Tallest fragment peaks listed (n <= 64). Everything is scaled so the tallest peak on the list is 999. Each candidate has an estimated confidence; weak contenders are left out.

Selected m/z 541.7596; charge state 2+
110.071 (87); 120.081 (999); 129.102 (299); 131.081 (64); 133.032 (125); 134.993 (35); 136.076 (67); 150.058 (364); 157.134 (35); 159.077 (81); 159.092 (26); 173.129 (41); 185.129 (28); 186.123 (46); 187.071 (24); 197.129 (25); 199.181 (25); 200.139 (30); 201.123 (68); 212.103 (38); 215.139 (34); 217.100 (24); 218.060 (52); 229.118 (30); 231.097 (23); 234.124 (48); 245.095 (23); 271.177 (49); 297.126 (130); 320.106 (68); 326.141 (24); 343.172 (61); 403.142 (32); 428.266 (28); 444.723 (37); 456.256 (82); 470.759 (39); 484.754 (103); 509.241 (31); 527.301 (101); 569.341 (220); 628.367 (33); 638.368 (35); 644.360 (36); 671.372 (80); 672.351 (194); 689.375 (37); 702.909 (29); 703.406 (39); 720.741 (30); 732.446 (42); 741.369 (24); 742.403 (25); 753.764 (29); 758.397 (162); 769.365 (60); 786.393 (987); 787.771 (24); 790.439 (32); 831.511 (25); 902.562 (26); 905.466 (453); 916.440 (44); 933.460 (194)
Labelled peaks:
| m/z | ion |
|---|---|
| 150.058 | y1 |
| 297.126 | y2 |
| 187.071 | b2 |
| 343.172 | b3 |
| 456.256 | b4 |
| 569.341 | b5 |
| 672.351 | b6 |
| 786.393 | b7 |
| 933.460 | b8 |
| 769.365 | b7-17 |
| 916.440 | b8-17 |
| 159.077 | a2 |
| 644.360 | a6 |
| 758.397 | a7 |
| 905.466 | a8 |
| 217.100 | LC internal |
| 218.060 | CN internal |
| 120.081 | Imm-F |
Matches: {"DARLLCNFM": "99%"}
Elemental formula: C46H75N13O13S2
Explained intensity: 65%
Taxon: Homo sapiens
Measured neutral mass: 1081.505 Da

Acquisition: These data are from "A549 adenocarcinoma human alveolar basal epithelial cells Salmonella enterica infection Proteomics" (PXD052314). Species listed for the study: Escherichia coli and Homo sapiens. Experimental condition: strain: A549; material: cells. Digestion: none; peptides measured without protease treatment. The mass spectrometer used was Orbitrap Exploris 480, with HCD as the fragmentation method.